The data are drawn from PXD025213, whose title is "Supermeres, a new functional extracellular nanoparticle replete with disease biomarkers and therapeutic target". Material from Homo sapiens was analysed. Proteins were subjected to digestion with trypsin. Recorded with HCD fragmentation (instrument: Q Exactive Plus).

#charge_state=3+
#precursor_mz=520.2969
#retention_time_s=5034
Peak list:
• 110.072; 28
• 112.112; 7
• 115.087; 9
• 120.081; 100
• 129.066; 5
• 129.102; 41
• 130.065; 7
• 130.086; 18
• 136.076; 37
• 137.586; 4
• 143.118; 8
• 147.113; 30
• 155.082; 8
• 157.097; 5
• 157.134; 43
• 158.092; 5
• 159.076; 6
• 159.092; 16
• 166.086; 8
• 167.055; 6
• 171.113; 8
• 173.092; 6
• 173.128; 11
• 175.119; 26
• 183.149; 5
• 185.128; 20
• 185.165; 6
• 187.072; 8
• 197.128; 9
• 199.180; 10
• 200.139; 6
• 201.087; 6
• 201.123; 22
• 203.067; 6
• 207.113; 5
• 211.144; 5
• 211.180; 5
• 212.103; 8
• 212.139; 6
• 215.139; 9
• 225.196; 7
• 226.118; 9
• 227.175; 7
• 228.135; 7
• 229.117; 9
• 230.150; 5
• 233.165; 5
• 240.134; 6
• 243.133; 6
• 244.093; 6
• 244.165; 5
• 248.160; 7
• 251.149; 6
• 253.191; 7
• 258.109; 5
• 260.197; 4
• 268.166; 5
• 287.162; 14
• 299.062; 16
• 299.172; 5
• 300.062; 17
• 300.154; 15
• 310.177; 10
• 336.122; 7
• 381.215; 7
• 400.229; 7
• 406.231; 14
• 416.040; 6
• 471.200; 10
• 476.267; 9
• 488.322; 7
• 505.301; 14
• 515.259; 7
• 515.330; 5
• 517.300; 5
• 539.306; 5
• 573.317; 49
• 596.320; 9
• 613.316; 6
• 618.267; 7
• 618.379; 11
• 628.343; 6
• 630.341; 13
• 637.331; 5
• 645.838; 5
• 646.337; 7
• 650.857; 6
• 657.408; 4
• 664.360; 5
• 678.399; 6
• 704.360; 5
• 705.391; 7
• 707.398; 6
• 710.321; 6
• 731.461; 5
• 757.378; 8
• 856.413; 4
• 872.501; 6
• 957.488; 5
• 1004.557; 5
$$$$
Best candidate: AIAEGLGSELLVGTTK
Est. probability: 99%
Mods: none | Theoretical neutral mass: 1557.8614 Da | Precursor mass error: +4.8 ppm | Bond coverage: 8 of 15 | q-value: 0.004
Peak assignments:
ion	m/z
y1-H2O	129.102
y1-NH3	130.086
y1	147.113
a2	157.134
b2	185.128
y2-H2O	230.150
y2	248.160
y4	406.231
y5	505.301
y6	618.379
y7	731.461
y10	1004.557